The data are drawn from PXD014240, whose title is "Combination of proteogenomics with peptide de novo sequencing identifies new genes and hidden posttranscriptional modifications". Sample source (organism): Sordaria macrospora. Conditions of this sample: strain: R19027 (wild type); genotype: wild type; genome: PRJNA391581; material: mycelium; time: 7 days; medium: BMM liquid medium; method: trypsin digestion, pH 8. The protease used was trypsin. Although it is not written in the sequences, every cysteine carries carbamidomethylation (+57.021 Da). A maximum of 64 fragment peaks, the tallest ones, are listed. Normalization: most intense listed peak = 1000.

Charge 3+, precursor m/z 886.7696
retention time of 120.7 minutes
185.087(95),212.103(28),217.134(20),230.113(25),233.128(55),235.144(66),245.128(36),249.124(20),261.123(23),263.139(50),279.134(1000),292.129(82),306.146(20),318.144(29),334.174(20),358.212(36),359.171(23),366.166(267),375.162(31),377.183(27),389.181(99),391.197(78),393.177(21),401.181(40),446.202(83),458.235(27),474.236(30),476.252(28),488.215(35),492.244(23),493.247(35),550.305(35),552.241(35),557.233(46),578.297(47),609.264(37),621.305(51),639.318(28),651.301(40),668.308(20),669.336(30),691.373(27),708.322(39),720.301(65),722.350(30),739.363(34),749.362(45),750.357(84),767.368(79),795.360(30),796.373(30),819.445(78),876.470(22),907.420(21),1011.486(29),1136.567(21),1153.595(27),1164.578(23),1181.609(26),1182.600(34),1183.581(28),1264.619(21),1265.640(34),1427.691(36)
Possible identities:
1. VYQTFGAPFLGYLQGPYQYVSPY | 90%
Mods: none | Formula: C131H176N26O34 | Precursor mass error: +1.0 ppm | Intensity explained: 67% | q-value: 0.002 | Organism: Sordaria macrospora | Observed mass: 2657.287 Da | Cleavage: one end was not made by the enzyme | Order not shown by the fragments: V1-Y2, G6-A7, P8-F9, L10-G11, Y12-V20, P22-Y23
Fragment ions:
m/z 212.103: QT-H2O internal
m/z 230.113: QT internal
m/z 235.144: a2
m/z 245.128: b2-H2O
m/z 249.124: TF internal
m/z 261.123: y2-H2O
m/z 263.139: b2
m/z 279.134: y2
m/z 292.129: YQ internal
m/z 306.146: TFG internal
m/z 318.144: GPY internal
m/z 334.174: LGY internal
m/z 358.212: PFL internal
m/z 359.171: QTF-H2O internal
m/z 366.166: y3
m/z 377.183: QTF internal
m/z 389.181: PYQ internal
m/z 391.197: b3
m/z 393.177: YQT internal
m/z 446.202: QGPY internal
m/z 474.236: b4-H2O
m/z 492.244: b4
m/z 552.241: PYQY internal
m/z 578.297: PFLGY internal
m/z 621.305: b5-H2O
m/z 639.318: b5
m/z 749.362: b7-H2O
m/z 767.368: b7
m/z 1011.486: b9
m/z 1153.595: a11
m/z 1164.578: b11-NH3
m/z 1181.609: b11